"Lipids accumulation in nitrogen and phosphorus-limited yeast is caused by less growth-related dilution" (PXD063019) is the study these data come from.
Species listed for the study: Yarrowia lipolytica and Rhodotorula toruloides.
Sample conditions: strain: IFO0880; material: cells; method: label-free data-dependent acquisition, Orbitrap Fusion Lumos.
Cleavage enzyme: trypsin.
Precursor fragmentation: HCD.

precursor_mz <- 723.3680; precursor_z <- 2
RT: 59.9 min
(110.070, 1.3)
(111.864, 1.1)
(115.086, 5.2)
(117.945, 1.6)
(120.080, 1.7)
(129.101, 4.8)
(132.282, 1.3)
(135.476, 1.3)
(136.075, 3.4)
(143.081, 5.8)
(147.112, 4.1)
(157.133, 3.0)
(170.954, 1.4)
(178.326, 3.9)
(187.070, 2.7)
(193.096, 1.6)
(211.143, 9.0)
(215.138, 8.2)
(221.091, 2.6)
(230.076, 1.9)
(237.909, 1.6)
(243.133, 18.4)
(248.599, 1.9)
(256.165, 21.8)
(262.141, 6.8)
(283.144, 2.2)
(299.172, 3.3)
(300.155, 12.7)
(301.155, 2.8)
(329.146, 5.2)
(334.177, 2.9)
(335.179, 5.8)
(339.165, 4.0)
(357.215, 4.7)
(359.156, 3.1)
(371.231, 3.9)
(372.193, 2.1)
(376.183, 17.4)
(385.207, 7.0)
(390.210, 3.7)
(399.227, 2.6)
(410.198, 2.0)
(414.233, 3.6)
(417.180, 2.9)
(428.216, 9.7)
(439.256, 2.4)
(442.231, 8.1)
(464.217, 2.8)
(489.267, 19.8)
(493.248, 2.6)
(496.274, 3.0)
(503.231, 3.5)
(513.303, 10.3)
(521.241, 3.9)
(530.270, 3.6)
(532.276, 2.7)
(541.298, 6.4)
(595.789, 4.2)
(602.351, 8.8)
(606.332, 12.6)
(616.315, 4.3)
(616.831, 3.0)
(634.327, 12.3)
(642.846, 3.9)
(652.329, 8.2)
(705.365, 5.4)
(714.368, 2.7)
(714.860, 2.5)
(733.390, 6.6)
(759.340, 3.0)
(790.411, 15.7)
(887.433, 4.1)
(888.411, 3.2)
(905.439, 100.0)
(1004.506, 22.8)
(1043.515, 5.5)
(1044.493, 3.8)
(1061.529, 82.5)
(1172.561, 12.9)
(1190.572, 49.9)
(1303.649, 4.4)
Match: AAIEGVN(+0.98)GMLLNDK
Match probability: 99%
Calculated mass: 1444.7232 Da
Precursor mass error: -1.2 ppm
Observed mass: 1444.721 Da
Assigned peaks: 115.086 (a2), 129.101 (y1-H2O), 143.081 (b2), 147.112 (y1), 187.070 (int. EG), 215.138 (int. IE-CO), 230.076 (int. ND), 243.133 (int. IE), 256.165 (b3), 262.141 (y2), 300.155 (int. IEG), 329.146 (int. GVN(+0.98)G), 357.215 (a4), 359.156 (y3-NH3), 376.183 (y3), 385.207 (b4), 414.233 (a5), 417.180 (int. N(+0.98)GML), 442.231 (b5), 489.267 (y4), 513.303 (a6), 541.298 (b6), 595.789 (y11 2+), 602.351 (y5), 652.329 (y12 2+), 714.368 (precursor-H2O 2+), 714.860 (precursor-NH3 2+), 733.390 (y6), 790.411 (y7), 887.433 (y8-H2O), 888.411 (y8-NH3), 905.439 (y8), 1004.506 (y9), 1043.515 (y10-H2O), 1044.493 (y10-NH3), 1061.529 (y10), 1172.561 (y11-H2O), 1190.572 (y11), 1303.649 (y12)